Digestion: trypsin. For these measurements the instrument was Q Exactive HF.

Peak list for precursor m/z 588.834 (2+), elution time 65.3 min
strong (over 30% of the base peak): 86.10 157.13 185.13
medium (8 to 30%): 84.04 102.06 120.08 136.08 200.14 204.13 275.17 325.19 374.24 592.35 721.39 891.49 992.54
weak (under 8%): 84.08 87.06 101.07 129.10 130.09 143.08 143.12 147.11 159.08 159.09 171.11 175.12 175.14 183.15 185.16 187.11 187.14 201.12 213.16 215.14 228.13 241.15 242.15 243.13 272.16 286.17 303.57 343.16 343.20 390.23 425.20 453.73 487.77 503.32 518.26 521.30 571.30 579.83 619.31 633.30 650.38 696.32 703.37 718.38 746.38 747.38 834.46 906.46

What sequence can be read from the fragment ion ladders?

For the precursor at m/z 588.834 in charge state 2+, the neutral mass is 1175.653 Da.

Reading the y ions from the C-terminus, with water plus a proton (19.018) as the start:
y1 147.11: +128.09 = K
y2 204.13: +57.02 = G
y3 275.17: +71.04 = A
y4 374.24: +99.07 = V
y5 521.30: +147.06 = F
y6 592.35: +71.05 = A
y7 721.39: +129.04 = possibly E
y8 834.46: +113.07 = L/I
y9 891.49: +57.03 = G
y10 992.54: +101.05 = T
Step from the final y ion to the whole peptide (MH+): 184.12 = a gap (could be A + L/I, in either order)

Reading from the N-terminal end, the b series starts at a proton (1.007):
b2 185.13: +184.12 = a gap (could be A + L/I, in either order)
b3 286.17: +101.04 = T
b4 343.20: +57.03 = G

These steps get as far as {184.12}TGL{129.04}AFVAGK, leaving the gaps open. I and L are not distinguished.

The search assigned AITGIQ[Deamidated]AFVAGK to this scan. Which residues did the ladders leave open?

AI accounts for the 184.12 gap (calc. 184.121).
Q[Deamidated] accounts for the 129.04 gap (calc. 129.043).
Calculated mass 1175.655 Da; observed 1175.653 Da.

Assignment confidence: 99%
Peak labels: [(86.10, "immonium L/I"), (157.13, "a(2)"), (185.13, "b(2)"), (721.39, "y(7)"), (992.54, "y(10)"), (120.08, "immonium F"), (275.17, "y(3)"), (891.49, "y(9)"), (592.35, "y(6)"), (325.19, "b(4)-H2O"), (204.13, "y(2)"), (374.24, "y(4)"), (215.14, "int(IT)"), (187.14, "int(IT-CO)"), (228.13, "int(VAG)"), (147.11, "y(1)"), (521.30, "y(5)"), (159.08, "int(TG)"), (834.46, "y(8)"), (286.17, "b(3)"), (343.20, "b(4)"), (272.16, "int(ITG)"), (129.10, "y(1)-H2O"), (130.09, "y(1)-NH3"), (243.13, "int(IQ[Deamidated])"), (487.77, "y(10)-H2O++"), (143.12, "int(GI-CO)"), (171.11, "int(GI)"), (579.83, "prec-H2O++"), (84.08, "immonium K-NH3"), (187.11, "y(2)-NH3")]